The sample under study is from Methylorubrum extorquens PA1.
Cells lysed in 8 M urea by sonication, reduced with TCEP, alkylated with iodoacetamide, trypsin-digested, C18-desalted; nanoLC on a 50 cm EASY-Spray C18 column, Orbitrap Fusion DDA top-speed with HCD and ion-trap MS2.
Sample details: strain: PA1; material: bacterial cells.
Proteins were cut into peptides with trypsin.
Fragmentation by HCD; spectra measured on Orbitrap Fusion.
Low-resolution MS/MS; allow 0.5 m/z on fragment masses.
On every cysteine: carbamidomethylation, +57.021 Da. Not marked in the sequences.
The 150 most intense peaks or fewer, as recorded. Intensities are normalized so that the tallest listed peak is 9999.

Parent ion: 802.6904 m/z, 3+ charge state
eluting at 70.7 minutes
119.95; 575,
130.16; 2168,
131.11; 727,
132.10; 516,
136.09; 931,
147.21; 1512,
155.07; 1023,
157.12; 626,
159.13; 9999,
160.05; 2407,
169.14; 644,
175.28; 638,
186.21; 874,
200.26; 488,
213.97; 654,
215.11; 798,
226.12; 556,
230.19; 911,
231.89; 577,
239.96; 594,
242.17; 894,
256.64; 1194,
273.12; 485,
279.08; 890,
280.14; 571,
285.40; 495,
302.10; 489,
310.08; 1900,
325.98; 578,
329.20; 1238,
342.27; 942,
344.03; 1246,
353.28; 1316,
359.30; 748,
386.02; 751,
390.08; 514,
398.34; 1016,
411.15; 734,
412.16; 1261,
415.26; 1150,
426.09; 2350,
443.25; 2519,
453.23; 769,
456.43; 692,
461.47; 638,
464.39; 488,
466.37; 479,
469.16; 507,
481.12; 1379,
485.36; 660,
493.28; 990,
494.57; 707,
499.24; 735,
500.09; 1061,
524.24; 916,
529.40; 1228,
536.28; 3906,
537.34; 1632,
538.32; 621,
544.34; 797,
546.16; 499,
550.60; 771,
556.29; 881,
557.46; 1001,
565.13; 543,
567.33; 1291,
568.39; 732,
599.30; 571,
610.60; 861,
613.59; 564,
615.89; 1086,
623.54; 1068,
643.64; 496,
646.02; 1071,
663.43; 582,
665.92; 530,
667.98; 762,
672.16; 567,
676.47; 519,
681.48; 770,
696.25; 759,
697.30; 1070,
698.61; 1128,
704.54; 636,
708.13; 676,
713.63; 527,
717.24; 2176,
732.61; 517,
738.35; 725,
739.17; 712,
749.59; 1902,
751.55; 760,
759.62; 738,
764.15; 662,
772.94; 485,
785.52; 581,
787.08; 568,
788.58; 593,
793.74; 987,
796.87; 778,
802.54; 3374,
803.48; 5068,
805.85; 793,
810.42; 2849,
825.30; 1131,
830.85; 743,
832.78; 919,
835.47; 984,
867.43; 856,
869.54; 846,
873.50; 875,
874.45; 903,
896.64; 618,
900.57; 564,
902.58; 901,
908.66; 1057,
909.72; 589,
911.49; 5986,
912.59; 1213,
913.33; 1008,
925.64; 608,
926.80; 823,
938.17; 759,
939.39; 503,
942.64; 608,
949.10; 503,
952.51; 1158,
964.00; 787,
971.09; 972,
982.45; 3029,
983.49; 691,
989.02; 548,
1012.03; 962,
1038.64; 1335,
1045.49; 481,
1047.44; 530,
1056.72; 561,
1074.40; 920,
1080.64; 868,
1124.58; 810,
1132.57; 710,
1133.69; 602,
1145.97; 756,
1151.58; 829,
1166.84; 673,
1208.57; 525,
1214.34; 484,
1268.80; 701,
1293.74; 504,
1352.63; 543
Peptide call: TGANVITTDYSDWATNCPEYK (99%)
Modified residues: only the fixed ones
Theoretical neutral mass: 2405.0482 Da
Mass error: +0.5 ppm
Bonds covered: 14 of 20
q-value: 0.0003
Order not fixed by the main ion series: T1-G2, Y10-W13, P18-E19
Matched peaks: 130.16 is y(1)-17, 136.09 is immonium Y, 147.21 is y(1), 230.19 is b(3), 310.08 is y(2), 344.03 is b(4), 415.26 is a(5), 443.25 is b(5), 536.28 is y(4), 537.34 is y(4) 13C, 556.29 is b(6), 696.25 is y(5), 810.42 is y(6), 825.30 is y(13)^2+, 873.50 is b(9), 911.49 is y(7), 912.59 is y(7) 13C, 982.45 is y(8), 983.49 is y(8) 13C, 1124.58 is y(19)^2+, 1151.58 is y(9)-17